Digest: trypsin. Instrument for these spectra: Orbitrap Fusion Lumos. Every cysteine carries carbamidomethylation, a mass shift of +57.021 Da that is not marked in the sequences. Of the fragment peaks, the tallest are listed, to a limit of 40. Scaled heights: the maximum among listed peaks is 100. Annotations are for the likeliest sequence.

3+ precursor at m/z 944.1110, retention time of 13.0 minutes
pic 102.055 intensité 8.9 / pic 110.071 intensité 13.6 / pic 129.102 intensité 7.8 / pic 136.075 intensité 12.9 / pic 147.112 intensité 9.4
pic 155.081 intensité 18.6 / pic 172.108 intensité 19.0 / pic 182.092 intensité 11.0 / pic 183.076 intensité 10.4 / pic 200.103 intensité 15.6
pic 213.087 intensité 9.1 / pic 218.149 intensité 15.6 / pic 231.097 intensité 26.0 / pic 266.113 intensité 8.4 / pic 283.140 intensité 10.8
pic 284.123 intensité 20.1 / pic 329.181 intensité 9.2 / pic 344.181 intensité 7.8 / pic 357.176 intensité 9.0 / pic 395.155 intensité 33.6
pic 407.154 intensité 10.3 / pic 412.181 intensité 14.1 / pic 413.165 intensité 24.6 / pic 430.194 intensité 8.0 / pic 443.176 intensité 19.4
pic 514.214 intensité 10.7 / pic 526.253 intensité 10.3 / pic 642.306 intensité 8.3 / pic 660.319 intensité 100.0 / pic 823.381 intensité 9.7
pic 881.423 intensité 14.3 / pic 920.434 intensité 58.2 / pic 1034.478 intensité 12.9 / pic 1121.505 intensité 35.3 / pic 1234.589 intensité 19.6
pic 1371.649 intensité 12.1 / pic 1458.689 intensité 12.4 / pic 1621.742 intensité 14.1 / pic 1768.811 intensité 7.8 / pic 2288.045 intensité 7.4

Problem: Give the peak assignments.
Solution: y1 147.112 | y2 218.149 | y6 660.319 | y7 823.381 | y8 920.434 | y9 1034.478 | y10 1121.505 | y11 1234.589 | y12 1371.649 | y13 1458.689 | y14 1621.742 | y15 1768.811 | y19 2288.045 | b2 200.103 | b4 430.194 | y1-H2O 129.102 | y3-H2O 329.181 | y6-H2O 642.306 | b2-H2O 182.092 | b2-NH3 183.076 | b3-H2O 283.140 | b3-NH3 284.123 | b4-H2O 412.181 | b4-NH3 413.165 | b5-NH3 526.253 | a2 172.108 | int TE-H2O 213.087 | int TE 231.097 | int TEI 344.181 | int LNE 357.176 | int NEY 407.154 | int PSEE 443.176 | int PSEEA 514.214 | immonium E 102.055 | immonium H 110.071 | immonium Y 136.075

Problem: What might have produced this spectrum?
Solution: QATEILNEYFYSHLSNPYPSEEAK - high

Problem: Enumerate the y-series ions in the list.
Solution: y1, y2, y6, y7, y8, y9, y10, y11, y12, y13, y14, y15 and y19.

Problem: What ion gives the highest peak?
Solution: The peak at m/z 660.319 comes from y6, that is, the last 6 residues (PSEEAK), charge 1+.